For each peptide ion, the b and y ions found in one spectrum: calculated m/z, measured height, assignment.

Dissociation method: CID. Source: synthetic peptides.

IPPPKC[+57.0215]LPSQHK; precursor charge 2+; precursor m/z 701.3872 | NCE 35
211.144/0.026 [b2];
284.172/0.021 [y2];
308.197/0.010 [b3];
347.191/0.003 [b6++];
355.203/0.002 [y6++];
405.250/0.018 [b4];
412.230/0.009 [y3];
435.219/0.007 [y7++];
499.262/0.013 [y4];
499.266/0.013 [y8++];
533.345/0.010 [b5];
547.792/0.051 [y9++];
596.315/1.000 [y5];
596.319/1.000 [y10++];
628.334/0.162 [b11++];
644.845/0.979 [y11++];
709.399/0.022 [y6];
806.459/0.052 [b7];
869.430/0.039 [y7];
903.512/0.006 [b8];
990.544/0.005 [b9];
997.525/0.013 [y8];
1094.578/0.076 [y9];
1118.603/0.064 [b10];
1191.630/0.538 [y10];
1255.662/0.027 [b11];
1288.683/0.006 [y11]

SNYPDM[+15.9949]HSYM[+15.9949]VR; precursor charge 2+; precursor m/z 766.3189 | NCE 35
274.187/0.014 [y2];
365.146/0.090 [b3];
404.692/0.004 [y6++];
421.223/0.025 [y3];
462.198/0.009 [b4];
478.210/0.082 [y7++];
535.723/0.032 [y8++];
556.211/0.005 [b9++];
577.225/0.028 [b5];
584.250/1.000 [y9++];
584.286/1.000 [y4];
629.729/0.005 [b10++];
665.781/0.602 [y10++];
671.318/0.150 [y5];
679.263/0.028 [b11++];
722.803/0.058 [y11++];
724.261/0.028 [b6];
808.377/0.116 [y6];
861.320/0.058 [b7];
948.352/0.031 [b8];
955.412/0.127 [y7];
1070.439/0.043 [y8];
1111.415/0.023 [b9];
1167.492/0.315 [y9];
1258.450/0.022 [b10];
1330.555/0.012 [y10];
1357.519/0.038 [b11];
1444.598/0.002 [y11]

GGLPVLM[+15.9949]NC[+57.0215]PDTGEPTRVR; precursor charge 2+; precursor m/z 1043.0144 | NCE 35
325.187/0.008 [b4];
424.255/0.011 [b5];
430.288/0.036 [y3];
531.336/0.002 [y4];
537.340/0.040 [b6];
564.294/0.016 [y10++];
628.389/0.195 [y5];
644.309/0.007 [y11++];
684.375/0.043 [b7];
701.331/0.043 [y12++];
757.432/0.047 [y6];
798.418/0.026 [b8];
814.453/0.078 [y7];
880.925/0.042 [y15++];
906.424/0.006 [b17++];
915.501/1.000 [y8];
929.451/0.030 [y16++];
958.448/0.060 [b9];
985.993/0.032 [y17++];
1014.504/0.022 [y18++];
1030.528/0.006 [y9];
1055.501/0.021 [b10];
1127.580/0.045 [y10];
1170.528/0.258 [b11];
1271.576/0.017 [b12];
1287.611/0.024 [y11];
1328.597/0.007 [b13];
1401.654/0.007 [y12];
1457.640/0.036 [b14];
1655.740/0.011 [b16];
1661.773/0.002 [y14];
1811.841/0.008 [b17];
1910.910/0.051 [b18]

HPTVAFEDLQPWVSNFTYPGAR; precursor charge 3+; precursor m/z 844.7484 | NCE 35
235.119/0.001 [b2];
246.156/0.001 [y2];
282.150/0.002 [y5++];
303.178/0.002 [y3];
327.174/0.001 [b6++];
336.167/0.003 [b3];
391.695/0.004 [b7++];
400.230/0.414 [y4];
406.208/0.001 [y7++];
435.235/0.008 [b4];
449.209/0.010 [b8++];
463.230/0.004 [y8++];
505.751/0.062 [b9++];
506.272/0.062 [b5];
556.280/0.017 [y10++];
563.294/0.257 [y5];
569.780/0.041 [b10++];
618.306/0.010 [b11++];
649.320/0.004 [y11++];
653.341/0.021 [b6];
664.341/0.168 [y6];
697.846/0.599 [y12++];
711.346/0.100 [b12++];
760.880/0.322 [b13++];
761.875/0.085 [y13++];
782.383/0.028 [b7];
804.396/0.083 [b14++];
811.410/0.079 [y7];
818.418/0.016 [y14++];
875.931/0.005 [y15++];
897.410/0.080 [b8];
925.453/0.073 [y8];
934.952/0.236 [b16++];
985.476/0.411 [b17++];
1010.494/0.040 [b9];
1012.485/0.201 [y9];
1049.505/0.041 [y18++];
1067.007/1.000 [b18++];
1099.039/0.005 [y19++];
1111.553/0.050 [y10];
1138.553/0.310 [b10];
1144.045/0.004 [b20++];
1179.563/0.041 [b21++];
1198.089/0.001 [y21++];
1297.632/0.007 [y11];
1394.685/0.093 [y12];
1421.685/0.007 [b12];
1520.753/0.013 [b13];
1522.744/0.005 [y13];
1607.785/0.001 [b14];
1635.828/0.001 [y14];
1750.855/0.001 [y15]

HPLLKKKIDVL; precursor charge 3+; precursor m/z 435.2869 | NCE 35
132.102/0.080 [y1];
231.147/0.053 [b4++];
231.170/0.053 [y2];
235.119/0.126 [b2];
294.192/0.004 [y5++];
295.195/0.035 [b5++];
346.197/0.007 [y3];
348.203/0.033 [b3];
358.239/0.127 [y6++];
359.242/0.035 [b6++];
422.287/0.019 [y7++];
423.290/0.164 [b7++];
459.281/0.009 [y4];
461.287/0.068 [b4];
478.829/0.020 [y8++];
479.832/0.034 [b8++];
535.371/0.041 [y9++];
537.345/0.149 [b9++];
583.897/0.860 [y10++];
586.879/1.000 [b10++];
587.376/1.000 [y5];
589.382/0.023 [b5];
715.471/0.056 [y6];
717.477/0.005 [b6];
843.566/0.007 [y7];
956.650/0.007 [y8];
958.656/0.001 [b8];
1069.734/0.001 [y9]